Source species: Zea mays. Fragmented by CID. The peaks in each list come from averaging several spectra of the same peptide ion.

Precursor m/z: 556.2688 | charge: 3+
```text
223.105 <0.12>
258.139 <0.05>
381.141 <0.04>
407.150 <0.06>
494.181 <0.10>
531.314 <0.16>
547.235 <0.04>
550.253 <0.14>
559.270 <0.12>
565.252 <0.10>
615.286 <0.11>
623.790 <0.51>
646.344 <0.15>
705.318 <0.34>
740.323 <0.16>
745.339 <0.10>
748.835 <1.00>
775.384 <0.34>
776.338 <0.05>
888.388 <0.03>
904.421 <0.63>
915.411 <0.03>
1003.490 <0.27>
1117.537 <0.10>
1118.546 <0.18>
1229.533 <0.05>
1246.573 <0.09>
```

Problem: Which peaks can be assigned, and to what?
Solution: y12++ 748.835, y7 904.421, y10++ 623.790, y6 775.384, y11++ 705.318, y8 1003.490, y12-NH3++ 740.323, y4 531.314, y5 646.344, y9++ 559.270, y10-NH3++ 615.286, y9 1117.537, b7-H2O 745.339, SYEN internal 494.181, y10 1246.573, YEN internal 407.150, b3 258.139, y10-NH3 1229.533

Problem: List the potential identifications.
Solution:
#1 GLSYENVEEDLRDK (confidence 0.99)

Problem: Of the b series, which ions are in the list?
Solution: b3.